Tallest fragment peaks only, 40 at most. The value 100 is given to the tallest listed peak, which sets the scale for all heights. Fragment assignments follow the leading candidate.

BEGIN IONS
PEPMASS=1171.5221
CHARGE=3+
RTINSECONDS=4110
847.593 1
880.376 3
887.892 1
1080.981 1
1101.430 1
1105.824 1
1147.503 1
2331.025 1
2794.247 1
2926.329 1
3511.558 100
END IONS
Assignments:
ion	m/z
b21^2	1080.981
b11-18	1101.430
b17-17^2	880.376
precursor	3511.558
Plausible peptides:
#1 SNDSGIQQSSDDGRESLPSTVSANSLYEPEGER as its M+1 isotope (15%)
#2 SNDSGIQQSSDDGRESLPSTVSAN(deam)SLYEPEGER (10%)
#3 SNDSGIQQSSDDGRESLPSTVSANSLYEPEGER(cit) (10%)

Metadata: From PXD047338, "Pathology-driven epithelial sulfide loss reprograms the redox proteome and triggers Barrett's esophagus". The sample was obtained from Homo sapiens. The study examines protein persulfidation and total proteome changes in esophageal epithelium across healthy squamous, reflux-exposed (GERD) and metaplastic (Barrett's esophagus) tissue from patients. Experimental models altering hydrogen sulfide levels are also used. Sample conditions: material: esophageal biopsy. The peptides come from proteins digested with trypsin. The instrument used was timsTOF Pro 2.